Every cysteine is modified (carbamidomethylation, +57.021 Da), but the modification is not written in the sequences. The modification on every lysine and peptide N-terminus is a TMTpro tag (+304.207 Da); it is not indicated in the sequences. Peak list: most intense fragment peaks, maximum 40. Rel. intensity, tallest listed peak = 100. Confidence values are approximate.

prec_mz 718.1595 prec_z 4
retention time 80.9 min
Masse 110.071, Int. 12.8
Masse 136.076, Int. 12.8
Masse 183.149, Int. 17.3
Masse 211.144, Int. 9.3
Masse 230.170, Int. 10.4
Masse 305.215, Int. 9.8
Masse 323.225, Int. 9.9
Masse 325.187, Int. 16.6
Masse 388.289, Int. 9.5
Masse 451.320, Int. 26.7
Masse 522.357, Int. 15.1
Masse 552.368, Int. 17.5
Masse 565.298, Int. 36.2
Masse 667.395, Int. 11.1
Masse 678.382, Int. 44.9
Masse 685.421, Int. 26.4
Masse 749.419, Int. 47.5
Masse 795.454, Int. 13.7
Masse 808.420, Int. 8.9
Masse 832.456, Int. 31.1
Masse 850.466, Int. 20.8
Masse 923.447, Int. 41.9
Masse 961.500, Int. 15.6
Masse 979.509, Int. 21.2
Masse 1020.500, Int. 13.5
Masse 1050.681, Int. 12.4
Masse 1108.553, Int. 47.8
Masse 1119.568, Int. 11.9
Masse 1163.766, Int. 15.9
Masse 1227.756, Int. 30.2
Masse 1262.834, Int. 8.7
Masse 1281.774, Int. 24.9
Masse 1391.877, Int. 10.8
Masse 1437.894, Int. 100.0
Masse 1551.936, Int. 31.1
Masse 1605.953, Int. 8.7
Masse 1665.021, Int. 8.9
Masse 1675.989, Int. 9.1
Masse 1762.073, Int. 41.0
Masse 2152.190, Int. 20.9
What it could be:
  MEIATEEPLNPIKQDTK: 0.99
Mass error: +0.0 ppm
Cleavages seen: 14 of 16
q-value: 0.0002
Protein: inorganic diphosphatase (Ppa2, D4A830)
Protein positions: 101-117
Order taken from the database: M1-E2, P11-I12
Annotation: 183.149 [int PL-CO], 211.144 [int PL], 305.215 [intact tag], 325.187 [int PLN], 451.320 [y1], 552.368 [y2], 565.298 [b2], 667.395 [y3], 678.382 [b3], 749.419 [b4], 795.454 [y4], 832.456 [b5-H2O], 850.466 [b5], 961.500 [b6-H2O], 979.509 [b6], 1108.553 [b7], 1227.756 [y5], 1437.894 [y7], 1551.936 [y8], 1665.021 [y9], 1762.073 [y10]

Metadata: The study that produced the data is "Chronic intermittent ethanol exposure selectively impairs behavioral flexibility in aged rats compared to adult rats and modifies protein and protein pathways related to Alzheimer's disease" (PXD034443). The sample is from Rattus norvegicus. Recorded for this sample: material: hippocampus; time: young adult (8 weeks old at start); tmt mix: ethanol gavage and water gavage rats; fraction: 1. The digest was prepared with trypsin. MS used: Q Exactive HF.